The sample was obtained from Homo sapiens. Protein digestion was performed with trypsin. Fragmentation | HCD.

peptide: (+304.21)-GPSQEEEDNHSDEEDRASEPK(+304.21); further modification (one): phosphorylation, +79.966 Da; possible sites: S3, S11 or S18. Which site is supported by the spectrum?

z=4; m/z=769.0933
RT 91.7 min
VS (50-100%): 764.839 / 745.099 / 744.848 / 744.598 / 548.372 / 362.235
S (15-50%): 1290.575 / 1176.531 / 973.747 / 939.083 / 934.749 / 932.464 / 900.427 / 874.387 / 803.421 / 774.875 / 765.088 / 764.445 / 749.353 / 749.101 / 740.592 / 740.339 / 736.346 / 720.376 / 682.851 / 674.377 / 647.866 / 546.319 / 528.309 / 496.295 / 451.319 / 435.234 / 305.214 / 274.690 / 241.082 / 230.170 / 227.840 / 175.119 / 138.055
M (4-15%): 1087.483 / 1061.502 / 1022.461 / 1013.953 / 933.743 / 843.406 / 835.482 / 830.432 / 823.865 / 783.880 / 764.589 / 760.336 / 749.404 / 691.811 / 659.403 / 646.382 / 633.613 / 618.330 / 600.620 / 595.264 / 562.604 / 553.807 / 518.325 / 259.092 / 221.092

The site is S11, and the peptide is written (+304.21)-GPSQEEEDNHS(+79.97)DEEDRASEPK(+304.21). Compatible with y6^2 at 496.295, y9^2 at 682.851 and y4 at 764.445: S11. Not compatible: S18. Checked against b3 at 546.319, b4 at 674.377 and b8 at 1176.531: S11 fits, no fit for S3.

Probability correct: 99%
Assignments: 241.082 internal EE-H2O, 259.092 internal EE, 274.690 y2^2, 305.214 intact tag, 362.235 b1, 451.319 y1, 496.295 y6^2, 518.325 a3, 528.309 b3-H2O, 546.319 b3, 548.372 y2, 553.807 y7^2, 595.264 y12^3, 618.330 y8^2, 646.382 a4, 659.403 y3-H2O, 674.377 b4, 682.851 y9^2, 744.598 parent-H3PO4^4, 744.848 parent-H3PO4^4 13C, 745.099 parent-H3PO4^4 13C2, 764.445 y4, 764.589 parent-H2O^4, 764.839 parent-NH3^4, 765.088 parent-NH3^4 13C, 774.875 y11-H3PO4^2, 803.421 b5, 823.865 y11^2, 835.482 y5, 843.406 y12-H3PO4^2, 900.427 y13-H3PO4^2, 932.464 b6, 1022.461 y15-H3PO4^2, 1061.502 b7, 1176.531 b8, 1290.575 b9